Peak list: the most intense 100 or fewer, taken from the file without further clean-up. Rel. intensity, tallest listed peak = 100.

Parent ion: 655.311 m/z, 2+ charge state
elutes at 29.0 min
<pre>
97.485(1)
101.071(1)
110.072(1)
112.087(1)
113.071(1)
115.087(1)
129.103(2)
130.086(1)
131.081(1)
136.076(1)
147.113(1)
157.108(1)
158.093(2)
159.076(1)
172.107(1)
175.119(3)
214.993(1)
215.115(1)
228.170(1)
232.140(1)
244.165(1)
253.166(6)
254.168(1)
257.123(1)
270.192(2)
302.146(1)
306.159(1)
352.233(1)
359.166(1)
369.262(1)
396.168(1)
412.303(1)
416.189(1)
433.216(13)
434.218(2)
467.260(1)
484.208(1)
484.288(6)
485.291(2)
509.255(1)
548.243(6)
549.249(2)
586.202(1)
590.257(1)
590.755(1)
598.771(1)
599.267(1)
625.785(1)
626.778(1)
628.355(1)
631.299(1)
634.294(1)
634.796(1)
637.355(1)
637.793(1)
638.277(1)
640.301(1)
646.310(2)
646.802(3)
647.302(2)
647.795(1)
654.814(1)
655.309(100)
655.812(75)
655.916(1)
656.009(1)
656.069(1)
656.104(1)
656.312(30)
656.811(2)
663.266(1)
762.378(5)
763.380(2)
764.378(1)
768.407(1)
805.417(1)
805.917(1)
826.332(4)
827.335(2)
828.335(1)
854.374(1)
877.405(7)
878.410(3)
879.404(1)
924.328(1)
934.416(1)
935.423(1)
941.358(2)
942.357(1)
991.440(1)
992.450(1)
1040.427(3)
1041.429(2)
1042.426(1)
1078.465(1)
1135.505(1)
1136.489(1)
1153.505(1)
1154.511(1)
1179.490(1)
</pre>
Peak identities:
m/z 175.119: y1 +R
m/z 232.140: y2 +G
m/z 433.216: y5 +GGS
m/z 548.243: y6 +D
m/z 663.266: y7 +D
m/z 826.332: y8 +Y
m/z 941.358: y9 +D
m/z 1040.427: y10 +V
m/z 598.771: y11(2+) +R
m/z 270.192: b2 +IR
m/z 369.262: b3 +V
m/z 484.288: b4 +D
m/z 762.378: b6 +YD
m/z 877.405: b7 +D
m/z 991.440: b9 +GG
m/z 1135.505: b11 +SG
m/z 157.108: y1-18
m/z 158.093: y1-17
m/z 215.115: y2-17
m/z 302.146: y3-17
m/z 359.166: y4-17
m/z 416.189: y5-17
m/z 924.328: y9-17
m/z 590.257: y11-17(2+)
m/z 253.166: b2-17
m/z 352.233: b3-17
m/z 467.260: b4-17
m/z 646.310: p-18(2+)
m/z 646.802: p-17(2+)
m/z 655.309: p(2+)
m/z 112.087: Imm-R-17
m/z 136.076: Imm-Y
m/z 254.168: b2-17 iso1
m/z 434.218: y5 iso1
m/z 485.291: b4 iso1
m/z 549.249: y6 iso1
m/z 590.755: y11-17(2+) iso1
m/z 647.302: p-17(2+) iso1
m/z 655.812: p(2+) iso1
m/z 763.380: b6 iso1
m/z 764.378: b6 iso2
m/z 827.335: y8 iso1
m/z 828.335: y8 iso2
m/z 878.410: b7 iso1
m/z 942.357: y9 iso1
m/z 992.450: b9 iso1
m/z 1041.429: y10 iso1
m/z 1042.426: y10 iso2
Top hit: IRVDYDDGGSGR
Assignment confidence: 0.99
Modified residues: none
Chemical formula: C53H84N18O21
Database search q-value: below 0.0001
Protein: Similar to arginine/serine-rich splicing factor 7 (Esi_0638_0002, D7G5E4)
Protein's organism: Ectocarpus siliculosus
Precursor neutral mass: 1308.607 Da

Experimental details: This sample is of Ectocarpus siliculosus origin. Sample conditions: strain: Ec32; material: histones from isolated nuclei; extract: acid-extracted histones, SDS-PAGE gel band, protease digest. The proteins had been digested by trypsin. Mass spectrometer Q Exactive HF-X, fragmentation HCD.